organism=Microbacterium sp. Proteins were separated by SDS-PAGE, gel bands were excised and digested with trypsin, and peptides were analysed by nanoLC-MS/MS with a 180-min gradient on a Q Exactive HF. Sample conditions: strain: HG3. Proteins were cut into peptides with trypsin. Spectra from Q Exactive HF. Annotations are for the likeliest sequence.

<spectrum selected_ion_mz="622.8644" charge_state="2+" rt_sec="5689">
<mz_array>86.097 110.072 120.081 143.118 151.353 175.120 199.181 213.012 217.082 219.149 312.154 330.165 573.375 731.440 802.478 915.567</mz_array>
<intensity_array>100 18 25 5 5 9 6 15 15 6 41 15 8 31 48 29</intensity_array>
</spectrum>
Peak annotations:
86.097,L/I immonium
175.120,y1
217.082,b2
312.154,b3-H2O
330.165,b3
573.375,y5
731.440,y7
802.478,y8
915.567,y9
Putative IDs:
1. DTILASALSVVR	confident
Calculated mass: 1243.7136 Da | Mass error: +0.5 ppm | Matched intensity: 79% | Bonds covered: 6 of 11 | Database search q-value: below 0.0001 | Precursor neutral mass: 1243.714 Da